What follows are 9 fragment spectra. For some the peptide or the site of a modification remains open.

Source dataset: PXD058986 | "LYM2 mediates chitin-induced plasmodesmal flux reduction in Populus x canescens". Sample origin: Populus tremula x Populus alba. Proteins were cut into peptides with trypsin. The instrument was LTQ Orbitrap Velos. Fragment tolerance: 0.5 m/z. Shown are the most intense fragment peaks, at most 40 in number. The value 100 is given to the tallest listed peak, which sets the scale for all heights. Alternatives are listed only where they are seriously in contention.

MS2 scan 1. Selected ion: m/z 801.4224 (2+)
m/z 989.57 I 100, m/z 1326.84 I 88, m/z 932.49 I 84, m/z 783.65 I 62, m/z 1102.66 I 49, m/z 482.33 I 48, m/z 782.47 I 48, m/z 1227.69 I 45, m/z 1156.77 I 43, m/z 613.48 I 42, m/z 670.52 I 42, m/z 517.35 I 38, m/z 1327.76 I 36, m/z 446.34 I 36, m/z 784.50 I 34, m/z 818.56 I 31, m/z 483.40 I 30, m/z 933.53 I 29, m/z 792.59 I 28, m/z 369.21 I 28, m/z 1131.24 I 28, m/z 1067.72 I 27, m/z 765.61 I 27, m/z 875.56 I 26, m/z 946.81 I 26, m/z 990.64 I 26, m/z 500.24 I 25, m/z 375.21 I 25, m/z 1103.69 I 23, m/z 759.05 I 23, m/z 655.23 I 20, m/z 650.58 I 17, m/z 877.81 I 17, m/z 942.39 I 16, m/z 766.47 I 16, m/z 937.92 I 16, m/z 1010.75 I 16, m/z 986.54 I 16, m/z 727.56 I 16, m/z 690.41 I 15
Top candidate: (fo)-GVTTIIGGGDSVAAVEK
Assignment confidence: fairly high
Chemical formula: C68H116N18O26; Calculated monoisotopic mass: 1600.8308 Da; Measured neutral mass: 1600.830 Da
Peak labels:
- b4-H2O, 369.21
- y3, 375.21
- y4, 446.34
- b5-H2O, 482.33
- b5, 500.24
- y5, 517.35
- b6, 613.48
- b7, 670.52
- b8, 727.56
- y16 2+, 759.05
- precursor-H2O 2+, 792.59
- y8, 818.56
- y9, 875.56
- y10, 932.49
- y10 M+1, 933.53
- b11, 986.54
- y11, 989.57
- y11 M+1, 990.64
- y12, 1102.66
- y12 M+1, 1103.69
- b13, 1156.77
- b14, 1227.69
- b15, 1326.84
- b15 M+1, 1327.76

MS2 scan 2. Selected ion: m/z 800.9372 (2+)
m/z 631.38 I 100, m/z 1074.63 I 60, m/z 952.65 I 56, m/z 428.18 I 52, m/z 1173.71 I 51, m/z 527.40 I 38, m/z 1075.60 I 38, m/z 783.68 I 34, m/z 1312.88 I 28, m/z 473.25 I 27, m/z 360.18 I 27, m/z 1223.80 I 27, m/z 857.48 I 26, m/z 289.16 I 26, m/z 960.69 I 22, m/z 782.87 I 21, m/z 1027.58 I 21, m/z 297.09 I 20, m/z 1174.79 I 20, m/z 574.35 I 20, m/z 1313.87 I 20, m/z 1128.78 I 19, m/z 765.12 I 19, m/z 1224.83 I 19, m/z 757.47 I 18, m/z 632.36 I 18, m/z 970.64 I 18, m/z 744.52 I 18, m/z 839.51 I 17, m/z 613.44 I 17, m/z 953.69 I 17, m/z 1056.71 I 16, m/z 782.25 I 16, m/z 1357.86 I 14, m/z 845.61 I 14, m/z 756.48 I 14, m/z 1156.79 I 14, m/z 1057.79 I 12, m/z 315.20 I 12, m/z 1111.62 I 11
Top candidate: (cam)-VSALVNDTIGTLAGGR
Assignment confidence: medium
Measured neutral mass: 1599.860 Da
Peak labels:
- y3, 289.16
- b3-H2O, 297.09
- b3, 315.20
- y4, 360.18
- b4, 428.18
- y5, 473.25
- b5, 527.40
- y6, 574.35
- a6, 613.44
- y7, 631.38
- y7 M+1, 632.36
- y8, 744.52
- b7, 756.48
- b8-H2O, 839.51
- y9, 845.61
- b8, 857.48
- b9-H2O, 952.65
- b9-H2O M+1, 953.69
- y10, 960.69
- b9, 970.64
- b10, 1027.58
- y11, 1074.63
- y11 M+1, 1075.60
- b11-NH3, 1111.62
- y12, 1173.71
- y12 M+1, 1174.79
- b12-H2O, 1223.80
- b12-H2O M+1, 1224.83
- b13, 1312.88
- b13 M+1, 1313.87
- y14, 1357.86

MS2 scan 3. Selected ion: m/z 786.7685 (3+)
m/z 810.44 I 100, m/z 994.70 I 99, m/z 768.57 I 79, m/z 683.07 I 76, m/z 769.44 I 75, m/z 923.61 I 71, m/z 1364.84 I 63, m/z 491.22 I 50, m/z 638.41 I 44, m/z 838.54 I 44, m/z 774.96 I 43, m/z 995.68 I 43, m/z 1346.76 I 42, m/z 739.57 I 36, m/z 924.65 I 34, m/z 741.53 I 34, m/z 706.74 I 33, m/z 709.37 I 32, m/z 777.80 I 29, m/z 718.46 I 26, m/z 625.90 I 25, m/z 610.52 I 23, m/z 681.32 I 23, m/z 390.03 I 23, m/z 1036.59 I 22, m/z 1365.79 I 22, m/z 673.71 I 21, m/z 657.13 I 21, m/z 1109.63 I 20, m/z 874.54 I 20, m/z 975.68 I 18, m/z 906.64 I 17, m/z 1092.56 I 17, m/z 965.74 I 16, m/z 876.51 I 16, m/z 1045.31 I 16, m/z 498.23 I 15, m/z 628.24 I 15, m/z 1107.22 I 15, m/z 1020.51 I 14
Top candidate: (cam)-LVIADVAALAPGTGTLTVFTNEK
Assignment confidence: very low
Lower-ranked matches: LVIAD(cam)VAALAPGTGTLTVFTNEK [very low]
The fragments leave the site open.
Measured neutral mass: 2357.284 Da
Peak labels (best match):
- y4, 491.22
- y5, 638.41
- y13 2+, 683.07
- y14 2+, 718.46
- b7, 739.57
- y15 2+, 774.96
- y16 2+ or b8, 810.44
- y7, 838.54
- b9-NH3, 906.64
- b9, 923.61
- b9 M+1, 924.65
- b10, 994.70
- b10 M+1, 995.68
- y21 2+, 1045.31
- y10-NH3, 1092.56
- y10, 1109.63
- y13, 1364.84
- y13 M+1, 1365.79

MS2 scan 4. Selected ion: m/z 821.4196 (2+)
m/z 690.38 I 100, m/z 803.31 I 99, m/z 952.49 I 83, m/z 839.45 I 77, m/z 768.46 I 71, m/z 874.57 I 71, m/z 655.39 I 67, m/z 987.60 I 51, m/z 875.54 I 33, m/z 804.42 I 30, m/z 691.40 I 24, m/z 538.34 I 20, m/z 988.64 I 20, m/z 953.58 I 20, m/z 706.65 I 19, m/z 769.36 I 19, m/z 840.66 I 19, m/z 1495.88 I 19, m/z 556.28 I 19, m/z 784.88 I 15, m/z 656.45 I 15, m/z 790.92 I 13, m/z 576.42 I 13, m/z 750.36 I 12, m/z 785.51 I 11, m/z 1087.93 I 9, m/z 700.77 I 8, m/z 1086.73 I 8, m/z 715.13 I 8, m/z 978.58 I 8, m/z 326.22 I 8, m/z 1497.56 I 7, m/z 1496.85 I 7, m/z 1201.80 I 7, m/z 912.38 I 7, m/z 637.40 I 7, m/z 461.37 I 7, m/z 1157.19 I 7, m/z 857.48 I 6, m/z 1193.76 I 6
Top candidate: (fo)-DSPLDVIAINDTGGVK
Assignment confidence: low
Lower-ranked matches: DS(fo)PLDVIAINDTGGVK [low]
The fragments leave the site open.
Measured neutral mass: 1640.825 Da
Peak labels (best match):
- y5, 461.37
- b5-H2O, 538.34
- b5, 556.28
- y6, 576.42
- b6-H2O, 637.40
- b6, 655.39
- b6 M+1, 656.45
- y7, 690.38
- y7 M+1, 691.40
- y14 2+, 706.65
- b7-H2O, 750.36
- b7, 768.46
- b7 M+1, 769.36
- y8-H2O, 785.51
- y8, 803.31
- y8 M+1, 804.42
- b8, 839.45
- y9-NH3, 857.48
- y9, 874.57
- y9 M+1, 875.54
- b9, 952.49
- b9 M+1, 953.58
- y10, 987.60
- y10 M+1, 988.64
- y11, 1086.73
- y12, 1201.80
- b15, 1495.88
- b15 M+1, 1496.85

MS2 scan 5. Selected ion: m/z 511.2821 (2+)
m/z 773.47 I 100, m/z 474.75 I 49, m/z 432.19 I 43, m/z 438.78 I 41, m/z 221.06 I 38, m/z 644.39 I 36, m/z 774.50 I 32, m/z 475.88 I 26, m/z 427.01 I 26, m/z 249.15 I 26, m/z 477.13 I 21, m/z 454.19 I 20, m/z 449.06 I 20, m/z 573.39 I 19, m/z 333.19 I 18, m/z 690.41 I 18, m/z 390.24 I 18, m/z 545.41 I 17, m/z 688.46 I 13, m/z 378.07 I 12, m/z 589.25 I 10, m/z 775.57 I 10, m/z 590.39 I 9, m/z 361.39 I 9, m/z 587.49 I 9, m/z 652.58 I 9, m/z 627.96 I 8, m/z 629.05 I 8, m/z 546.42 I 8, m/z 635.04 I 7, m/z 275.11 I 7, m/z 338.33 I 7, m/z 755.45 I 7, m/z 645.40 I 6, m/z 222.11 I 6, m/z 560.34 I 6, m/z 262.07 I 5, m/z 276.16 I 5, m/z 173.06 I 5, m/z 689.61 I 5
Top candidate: TFEVLGIDK
Assignment confidence: high
Chemical formula: C47H76N10O15; Calculated monoisotopic mass: 1020.5492 Da; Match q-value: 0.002; Measured neutral mass: 1020.550 Da
Peak labels:
- a2, 221.06
- b2, 249.15
- y2, 262.07
- b3, 378.07
- y4, 432.19
- y5, 545.41
- y5 M+1, 546.42
- y6, 644.39
- y6 M+1, 645.40
- y7-H2O, 755.45
- y7, 773.47
- y7 M+1, 774.50

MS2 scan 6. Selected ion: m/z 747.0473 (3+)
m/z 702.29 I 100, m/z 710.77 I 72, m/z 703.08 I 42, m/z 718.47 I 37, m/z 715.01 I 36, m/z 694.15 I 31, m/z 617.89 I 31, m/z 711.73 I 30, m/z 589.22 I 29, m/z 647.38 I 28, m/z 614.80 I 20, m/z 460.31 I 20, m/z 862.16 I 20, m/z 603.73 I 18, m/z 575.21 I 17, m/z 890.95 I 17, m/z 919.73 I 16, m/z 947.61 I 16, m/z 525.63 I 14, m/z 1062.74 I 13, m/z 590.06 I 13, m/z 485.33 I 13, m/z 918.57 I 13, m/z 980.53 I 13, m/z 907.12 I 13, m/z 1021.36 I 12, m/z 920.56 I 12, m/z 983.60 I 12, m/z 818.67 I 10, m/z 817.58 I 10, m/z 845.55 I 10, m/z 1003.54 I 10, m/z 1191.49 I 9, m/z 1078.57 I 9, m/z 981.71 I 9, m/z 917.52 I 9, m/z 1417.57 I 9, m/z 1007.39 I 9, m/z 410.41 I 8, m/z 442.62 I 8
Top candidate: VVHYAHLVEEGSTVEEIAEK
Assignment confidence: high
Chemical formula: C99H155N25O34; Calculated monoisotopic mass: 2238.1168 Da; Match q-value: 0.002; Measured neutral mass: 2238.120 Da
Peak labels:
- y4, 460.31
- y5 or b10 2+, 589.22
- b11 2+, 617.89
- y13 2+, 710.77
- y6, 718.47
- y7, 817.58
- y16-H2O 2+, 862.16
- y8, 918.57
- b8, 919.73
- b8 M+1, 920.56
- y18 2+, 1021.36
- y10, 1062.74
- y11, 1191.49

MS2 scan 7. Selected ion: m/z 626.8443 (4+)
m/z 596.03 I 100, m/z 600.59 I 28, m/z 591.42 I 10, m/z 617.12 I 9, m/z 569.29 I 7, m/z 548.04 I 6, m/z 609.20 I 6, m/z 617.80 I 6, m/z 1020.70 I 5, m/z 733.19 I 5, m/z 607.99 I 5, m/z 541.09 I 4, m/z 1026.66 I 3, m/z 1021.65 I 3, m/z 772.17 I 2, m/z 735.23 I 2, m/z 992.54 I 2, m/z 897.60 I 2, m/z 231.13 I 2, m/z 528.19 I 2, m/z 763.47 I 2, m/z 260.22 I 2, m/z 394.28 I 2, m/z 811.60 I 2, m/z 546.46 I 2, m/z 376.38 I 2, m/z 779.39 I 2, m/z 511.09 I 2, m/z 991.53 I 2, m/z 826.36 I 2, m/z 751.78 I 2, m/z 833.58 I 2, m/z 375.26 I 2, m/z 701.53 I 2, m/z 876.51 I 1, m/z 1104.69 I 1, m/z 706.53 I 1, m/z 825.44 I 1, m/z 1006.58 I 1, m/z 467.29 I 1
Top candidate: VYQDNLEASVAVLKRLLEEWK isolated at M+1
Assignment confidence: medium
Measured neutral mass: 2503.348 Da (M+1 peak)
Peak labels:
- y4, 591.42
- b11 2+, 596.03
- y9 2+, 607.99
- a9, 992.54
- b9, 1020.70

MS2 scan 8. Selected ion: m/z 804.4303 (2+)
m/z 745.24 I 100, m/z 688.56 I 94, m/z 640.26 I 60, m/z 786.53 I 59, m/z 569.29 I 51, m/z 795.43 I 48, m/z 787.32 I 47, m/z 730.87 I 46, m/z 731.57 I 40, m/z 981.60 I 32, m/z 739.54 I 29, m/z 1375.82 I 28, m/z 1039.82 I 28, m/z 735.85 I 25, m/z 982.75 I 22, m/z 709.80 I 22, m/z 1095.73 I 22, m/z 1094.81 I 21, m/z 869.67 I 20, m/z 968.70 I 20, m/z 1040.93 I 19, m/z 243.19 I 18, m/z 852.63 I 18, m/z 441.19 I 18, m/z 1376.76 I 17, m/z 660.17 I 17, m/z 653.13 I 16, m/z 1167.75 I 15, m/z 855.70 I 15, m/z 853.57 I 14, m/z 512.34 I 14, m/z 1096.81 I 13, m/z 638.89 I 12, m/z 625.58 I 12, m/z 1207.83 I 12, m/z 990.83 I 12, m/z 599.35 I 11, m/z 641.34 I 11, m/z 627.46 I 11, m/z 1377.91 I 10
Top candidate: ITGEILEIVAGADALT, carrying a sodium ion in place of a proton (+21.982 Da) at an undetermined site
Assignment confidence: fairly high
Measured neutral mass: 1606.846 Da
Peak labels:
- y4, 441.19
- y5, 512.34
- y6, 569.29
- b6, 627.46
- y7, 640.26
- y7 M+1, 641.34
- y8, 739.54
- precursor-H2O 2+, 795.43
- y9, 852.63
- b8, 869.67
- b9, 968.70
- y10, 981.60
- y10 M+1, 982.75
- b10, 1039.82
- b10 M+1, 1040.93
- y11, 1094.81
- b12, 1167.75
- y12, 1207.83
- b14, 1375.82
- b14 M+1, 1376.76

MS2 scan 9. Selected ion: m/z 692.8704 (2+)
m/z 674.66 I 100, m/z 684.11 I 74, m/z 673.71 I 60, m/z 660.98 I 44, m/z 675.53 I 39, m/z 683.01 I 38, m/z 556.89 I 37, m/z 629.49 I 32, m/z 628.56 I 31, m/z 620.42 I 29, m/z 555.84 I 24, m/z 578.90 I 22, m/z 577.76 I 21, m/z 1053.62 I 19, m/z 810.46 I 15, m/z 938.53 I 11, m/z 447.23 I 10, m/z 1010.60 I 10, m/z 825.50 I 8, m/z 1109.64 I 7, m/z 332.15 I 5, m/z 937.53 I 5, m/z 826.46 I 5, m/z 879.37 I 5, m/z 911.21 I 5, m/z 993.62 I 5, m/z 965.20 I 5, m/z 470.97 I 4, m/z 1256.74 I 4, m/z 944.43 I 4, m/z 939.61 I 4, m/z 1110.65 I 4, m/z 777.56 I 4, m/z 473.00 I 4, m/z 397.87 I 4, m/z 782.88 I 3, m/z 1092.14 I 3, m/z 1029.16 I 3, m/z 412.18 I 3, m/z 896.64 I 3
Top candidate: KFVNALHQN(deam)GQK
Assignment confidence: high
Chemical formula: C61H97N19O18; Calculated monoisotopic mass: 1383.7259 Da; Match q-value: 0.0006; Measured neutral mass: 1383.726 Da
Peak labels:
- y3, 332.15
- y4, 447.23
- b6, 673.71
- precursor-H2O 2+, 684.11
- b7, 810.46
- y7, 825.50
- y7 M+1, 826.46
- y8-NH3, 879.37
- y8, 896.64
- b8, 938.53
- b8 M+1, 939.61
- y9-NH3, 993.62
- y9, 1010.60
- b9, 1053.62
- y10, 1109.64
- y11, 1256.74